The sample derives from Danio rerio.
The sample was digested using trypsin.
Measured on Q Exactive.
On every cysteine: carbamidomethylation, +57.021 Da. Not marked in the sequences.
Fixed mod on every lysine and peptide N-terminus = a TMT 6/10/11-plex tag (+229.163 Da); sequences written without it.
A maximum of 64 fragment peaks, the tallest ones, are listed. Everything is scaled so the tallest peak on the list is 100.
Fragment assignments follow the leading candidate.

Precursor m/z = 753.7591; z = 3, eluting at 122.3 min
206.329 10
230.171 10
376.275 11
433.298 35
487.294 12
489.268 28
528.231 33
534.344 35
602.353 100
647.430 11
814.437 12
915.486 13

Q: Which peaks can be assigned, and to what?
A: 376.275 y1, 433.298 y2, 534.344 y3, 647.430 y4, 489.268 b2, 602.353 b3, 814.437 b5, 915.486 b6, 528.231 PDTVD internal, 230.171 intact tag

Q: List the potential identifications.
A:
- CVLPDTVDAAVELITGK (confidence 0.99)

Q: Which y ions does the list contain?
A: y1, y2, y3 and y4.

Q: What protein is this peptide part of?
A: Cleavage stimulation factor subunit 3 (cstf3, F1QIB2), residues 645 to 661.